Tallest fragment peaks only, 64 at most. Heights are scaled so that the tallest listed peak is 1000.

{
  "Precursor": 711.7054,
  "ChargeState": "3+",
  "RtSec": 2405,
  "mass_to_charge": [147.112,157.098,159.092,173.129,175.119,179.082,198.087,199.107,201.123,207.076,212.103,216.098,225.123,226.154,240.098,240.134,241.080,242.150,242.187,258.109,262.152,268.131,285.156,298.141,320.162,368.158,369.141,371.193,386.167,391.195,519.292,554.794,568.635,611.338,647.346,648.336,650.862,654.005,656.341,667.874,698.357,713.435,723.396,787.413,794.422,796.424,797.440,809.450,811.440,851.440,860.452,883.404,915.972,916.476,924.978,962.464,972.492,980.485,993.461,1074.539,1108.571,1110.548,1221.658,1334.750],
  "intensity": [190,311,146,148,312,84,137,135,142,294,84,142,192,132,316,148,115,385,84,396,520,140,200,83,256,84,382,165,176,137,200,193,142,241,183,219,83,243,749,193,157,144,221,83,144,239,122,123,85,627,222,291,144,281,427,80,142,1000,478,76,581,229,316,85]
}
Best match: [Carbamyl]-LQEQEQLLKEGFQKESR (very strong)
Chemical formula: C91H149N27O32 | Calculated monoisotopic mass: 2132.0862 Da | Precursor mass error: +3.8 ppm | Organism: Homo sapiens
Explained peaks: 980.485 -> y8 | 851.440 -> y7 | 1108.571 -> y9 | 262.152 -> y2 | 924.978 -> y15^2 | 258.109 -> int QE | 242.150 -> int QL | 240.098 -> int QE-H2O | 1221.658 -> y10 | 175.119 -> y1 | 157.098 -> b1 | 916.476 -> y15-NH3^2 | 611.338 -> y10^2 | 796.424 -> y13^2 | 860.452 -> y14^2 | 723.396 -> y12-NH3^2 | 519.292 -> y4 | 285.156 -> b2 | 667.874 -> y11^2 | 554.794 -> y9^2 | 647.346 -> y5 | 386.167 -> int QEQ | 371.193 -> int EQL | 794.422 -> y6 | 915.972 -> y15-H2O^2 | 268.131 -> b2-NH3 | 391.195 -> y3 | 1334.750 -> y11 | 242.187 -> int LK | 368.158 -> int QEQ-H2O | 787.413 -> y13-H2O^2 | 962.464 -> y8-H2O

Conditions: Sample source (organism): Homo sapiens. The peptides result from digestion with trypsin. Method used for fragmentation: HCD.